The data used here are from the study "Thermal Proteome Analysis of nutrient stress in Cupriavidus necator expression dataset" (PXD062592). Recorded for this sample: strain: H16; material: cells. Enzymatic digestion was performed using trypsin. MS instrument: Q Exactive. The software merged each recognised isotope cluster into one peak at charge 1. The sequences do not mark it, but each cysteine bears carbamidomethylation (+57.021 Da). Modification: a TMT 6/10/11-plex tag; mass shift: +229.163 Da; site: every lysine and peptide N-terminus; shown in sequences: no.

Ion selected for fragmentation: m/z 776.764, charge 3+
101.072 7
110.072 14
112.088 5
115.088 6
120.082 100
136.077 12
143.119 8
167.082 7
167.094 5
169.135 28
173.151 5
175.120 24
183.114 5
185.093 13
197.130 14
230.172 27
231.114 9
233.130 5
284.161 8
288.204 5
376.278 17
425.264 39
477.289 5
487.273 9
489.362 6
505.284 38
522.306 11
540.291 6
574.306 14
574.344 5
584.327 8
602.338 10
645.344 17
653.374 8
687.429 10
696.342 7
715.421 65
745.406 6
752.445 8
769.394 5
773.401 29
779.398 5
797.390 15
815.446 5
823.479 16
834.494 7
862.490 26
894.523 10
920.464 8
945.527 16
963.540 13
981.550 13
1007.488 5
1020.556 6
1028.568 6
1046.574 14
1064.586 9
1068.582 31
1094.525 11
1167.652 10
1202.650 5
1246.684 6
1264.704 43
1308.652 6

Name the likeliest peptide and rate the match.
1. SSTPLFTTPVSSAAVIDHLR 99%

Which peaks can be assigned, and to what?
175.120 → y1 +R
288.204 → y2 +L
425.264 → y3 +H
540.291 → y4 +D
653.374 → y5 +I
752.445 → y6 +V
823.479 → y7 +A
894.523 → y8 +A
981.550 → y9 +S
1068.582 → y10 +S
1167.652 → y11 +V
584.327 → y11++
1264.704 → y12 +P
505.284 → b3 +SST
602.338 → b4 +P
715.421 → b5 +L
862.490 → b6 +F
963.540 → b7 +T
1064.586 → b8 +T
1246.684 → y12-H2O
487.273 → b3-H2O
945.527 → b7-H2O
1046.574 → b8-H2O
477.289 → a3
574.344 → a4
687.429 → a5
834.494 → a6
169.135 → int PV-CO
197.130 → int PV
284.161 → int PVS
110.072 → imm(H)
112.088 → imm(R-NH3)
120.082 → imm(F)
230.172 → tag ion